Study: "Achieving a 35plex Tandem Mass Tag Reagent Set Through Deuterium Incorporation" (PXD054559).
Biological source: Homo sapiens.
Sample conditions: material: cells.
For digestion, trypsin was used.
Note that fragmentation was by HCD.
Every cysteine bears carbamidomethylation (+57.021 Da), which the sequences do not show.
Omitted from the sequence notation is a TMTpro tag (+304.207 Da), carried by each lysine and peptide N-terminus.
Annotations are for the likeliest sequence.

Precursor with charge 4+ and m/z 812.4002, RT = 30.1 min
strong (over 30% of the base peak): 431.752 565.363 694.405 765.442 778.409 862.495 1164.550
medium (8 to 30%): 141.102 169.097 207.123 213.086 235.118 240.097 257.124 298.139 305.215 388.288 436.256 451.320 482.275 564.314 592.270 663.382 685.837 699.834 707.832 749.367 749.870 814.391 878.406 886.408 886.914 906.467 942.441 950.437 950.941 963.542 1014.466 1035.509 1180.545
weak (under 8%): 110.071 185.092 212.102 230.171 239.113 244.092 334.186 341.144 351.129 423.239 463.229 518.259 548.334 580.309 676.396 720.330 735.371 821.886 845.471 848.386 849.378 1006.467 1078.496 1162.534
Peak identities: 451.320 = y1 +K; 565.363 = y2 +N; 694.405 = y3 +E; 765.442 = y4 +A; 862.495 = y5 +P; 431.752 = y5 2+; 963.542 = y6 +T; 482.275 = y6 2+; 436.256 = b1 +M; 564.314 = b2 +Q; 663.382 = b3 +V; 778.409 = b4 +D; 906.467 = b5 +Q; 1035.509 = b6 +E; 1164.550 = b7 +E; 707.832 = b9 2+ +PH(ox); 821.886 = b11 2+ +VE; 886.408 = b12 2+ +E; 950.437 = b13 2+ +Q; 1014.466 = b14 2+ +Q; 1078.496 = b15 2+ +Q; 548.334 = y2-NH3; 676.396 = y3-H2O; 845.471 = y5-NH3; 423.239 = y5-NH3 2+; 141.102 = int PA-CO; 169.097 = int PA; 244.092 = int DQ; 257.124 = int QQ; 298.139 = int PAE; 110.071 = imm H; 305.215 = whole tag; 886.914 = b12 2+ 13C; 950.941 = b13 2+ 13C
Likeliest peptide: MQVDQEEPH(ox)VEEQQQQTPAENK
Assignment confidence: more likely than not, 70%
Close rivals: MQVDQEEP(ox)HVEEQQQQTPAENK - less likely, 25%
These differ only in where the modification sits.
Protein match: Heat shock 70 kDa protein 4 (HSPA4, P34932)
Protein's organism: Homo sapiens
Observed mass: 3245.572 Da